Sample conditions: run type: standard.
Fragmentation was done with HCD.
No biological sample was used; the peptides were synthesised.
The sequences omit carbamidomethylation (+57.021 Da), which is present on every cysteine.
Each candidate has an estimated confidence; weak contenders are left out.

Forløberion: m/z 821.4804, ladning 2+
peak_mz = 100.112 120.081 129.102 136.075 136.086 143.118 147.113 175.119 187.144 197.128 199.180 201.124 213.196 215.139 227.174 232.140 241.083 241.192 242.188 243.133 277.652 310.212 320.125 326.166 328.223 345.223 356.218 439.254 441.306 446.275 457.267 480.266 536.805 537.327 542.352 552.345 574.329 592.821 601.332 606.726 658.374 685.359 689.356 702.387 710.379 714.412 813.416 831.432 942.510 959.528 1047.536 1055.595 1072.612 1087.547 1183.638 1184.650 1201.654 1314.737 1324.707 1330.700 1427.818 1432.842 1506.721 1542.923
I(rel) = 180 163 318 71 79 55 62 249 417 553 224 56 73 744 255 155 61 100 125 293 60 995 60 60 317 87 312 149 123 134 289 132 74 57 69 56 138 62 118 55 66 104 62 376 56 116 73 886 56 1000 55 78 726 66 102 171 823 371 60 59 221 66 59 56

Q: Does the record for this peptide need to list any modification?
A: No modification to report.

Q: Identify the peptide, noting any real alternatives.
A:
#1 ITLLELKEQQTLGR (0.99)

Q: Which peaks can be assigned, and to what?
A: 175.119 y1 | 232.140 y2 | 345.223 y3 | 446.275 y4 | 574.329 y5 | 702.387 y6 | 831.432 y7 | 959.528 y8 | 480.266 y8^2+ | 1072.612 y9 | 536.805 y9^2+ | 1201.654 y10 | 601.332 y10^2+ | 1314.737 y11 | 1427.818 y12 | 714.412 y12^2+ | 215.139 b2 | 328.223 b3 | 441.306 b4 | 685.359 y6-17 | 813.416 y7-18 | 942.510 y8-17 | 1055.595 y9-17 | 1183.638 y10-18 | 592.821 y10-17^2+ | 197.128 b2-18 | 310.212 b3-18 | 552.345 b5-18 | 187.144 a2 | 199.180 LL-28 internal | 227.174 LL internal | 242.188 LK internal | 243.133 LE internal | 356.218 LLE internal | 457.267 TLLE internal

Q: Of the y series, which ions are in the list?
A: y1, y2, y3, y4, y5, y6, y7, y8, y9, y10, y11 and y12.

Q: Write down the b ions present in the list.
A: b2, b3 and b4.

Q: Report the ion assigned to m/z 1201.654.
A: The peak at m/z 1201.654 belongs to y10, i.e. the last 10 residues (ELKEQQTLGR), charge 1+.

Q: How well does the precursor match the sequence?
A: The m/z should be 821.4803 in theory, so the error is +0.1 ppm.